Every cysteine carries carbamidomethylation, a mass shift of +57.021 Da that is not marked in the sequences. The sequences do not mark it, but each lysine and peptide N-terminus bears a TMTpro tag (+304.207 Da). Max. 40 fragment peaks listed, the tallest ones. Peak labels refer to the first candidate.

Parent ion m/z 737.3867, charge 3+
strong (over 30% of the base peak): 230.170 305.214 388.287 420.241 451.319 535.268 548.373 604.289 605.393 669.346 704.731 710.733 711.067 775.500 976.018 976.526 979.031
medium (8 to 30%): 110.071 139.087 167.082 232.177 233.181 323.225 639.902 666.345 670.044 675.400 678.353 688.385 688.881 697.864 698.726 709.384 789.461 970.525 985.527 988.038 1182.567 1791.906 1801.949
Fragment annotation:
  451.319 y1 +K
  548.373 y2 +P
  605.393 y3 +G
  775.500 y5 +GL
  420.241 b1 +D
  535.268 b2 +D
  789.461 y10-H3PO4^2
  604.289 b3-H3PO4
  669.346 b7-H3PO4^2
  704.731 parent-H3PO4^3
  305.214 intact tag
What it could be:
1) DDS[Phospho]GKEDGLGPK	0.99
Modifications: phosphorylation on S3 | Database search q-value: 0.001 | From protein: RNA-binding protein 20 (RBM20, Q5T481) | Location: 799-810 | Organism: Homo sapiens | Termini: one end was not made by the enzyme

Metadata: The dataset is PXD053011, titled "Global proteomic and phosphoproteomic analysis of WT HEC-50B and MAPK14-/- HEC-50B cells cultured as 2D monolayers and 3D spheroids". Derived from Homo sapiens. Sample details: strain: HEC-50B; material: cells; time: 12 days culture; extract: phosphopeptides (Fe-NTA enrichment); mixed conditions: wild type and MAPK14 knockout, 2D monolayer and 3D spheroid; fraction: 2. Proteins were digested with trypsin. The instrument was Orbitrap Exploris 480, and the fragmentation method was HCD.